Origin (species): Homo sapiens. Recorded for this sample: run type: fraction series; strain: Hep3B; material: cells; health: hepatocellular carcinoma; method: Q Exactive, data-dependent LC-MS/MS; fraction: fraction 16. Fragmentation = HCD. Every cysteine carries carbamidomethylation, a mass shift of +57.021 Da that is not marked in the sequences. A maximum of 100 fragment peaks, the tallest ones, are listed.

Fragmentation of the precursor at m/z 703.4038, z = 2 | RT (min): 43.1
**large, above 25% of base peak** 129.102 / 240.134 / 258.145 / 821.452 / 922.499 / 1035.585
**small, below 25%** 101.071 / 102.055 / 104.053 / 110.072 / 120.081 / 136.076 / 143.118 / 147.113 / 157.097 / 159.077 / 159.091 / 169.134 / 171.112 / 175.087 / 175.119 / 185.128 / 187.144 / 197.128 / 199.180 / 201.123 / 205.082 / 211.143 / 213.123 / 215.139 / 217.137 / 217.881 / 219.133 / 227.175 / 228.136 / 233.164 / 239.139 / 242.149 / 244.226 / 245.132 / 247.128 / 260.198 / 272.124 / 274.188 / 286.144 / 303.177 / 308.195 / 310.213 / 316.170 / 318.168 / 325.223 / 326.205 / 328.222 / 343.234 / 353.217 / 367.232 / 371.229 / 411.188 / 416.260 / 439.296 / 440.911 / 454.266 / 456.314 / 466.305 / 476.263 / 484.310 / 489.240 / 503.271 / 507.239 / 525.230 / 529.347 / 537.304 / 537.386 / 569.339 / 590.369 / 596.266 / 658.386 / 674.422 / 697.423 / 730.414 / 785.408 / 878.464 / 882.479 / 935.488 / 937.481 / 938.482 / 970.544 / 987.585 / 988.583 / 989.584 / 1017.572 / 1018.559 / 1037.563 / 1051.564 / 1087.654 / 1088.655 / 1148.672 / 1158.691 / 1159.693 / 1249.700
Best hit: GVTLLTYELLQR - very strong, 99%
Elemental formula: C64H108N16O19
Mass error: -3.3 ppm
Matched intensity: 68%
Bonds covered: 10 of 11
Species: Homo sapiens
Precursor neutral mass: 1404.793 Da
Peak labels: 922.499 (y7), 1035.585 (y8), 821.452 (y6), 258.145 (b3), 240.134 (b3-H2O), 129.102 (a2), 353.217 (b4-H2O), 175.119 (y1), 215.139 (internal-TL), 187.144 (internal-TL-CO), 658.386 (y5), 157.097 (b2), 371.229 (b4), 529.347 (y4), 199.180 (internal-LL-CO), 1017.572 (y8-H2O), 1148.672 (y9), 227.175 (internal-LL), 416.260 (y3), 343.234 (a4), 136.076 (imm(Y)), 197.128 (internal-TL-H2O), 303.177 (y2), 310.213 (internal-TLL-H2O), 201.123 (internal-VT), 101.071 (imm(Q)), 1018.559 (y8-NH3), 456.314 (a5), 328.222 (internal-TLL), 484.310 (b5), 466.305 (b5-H2O), 102.055 (imm(E)), 730.414 (b7-H2O), 242.149 (internal-LQ)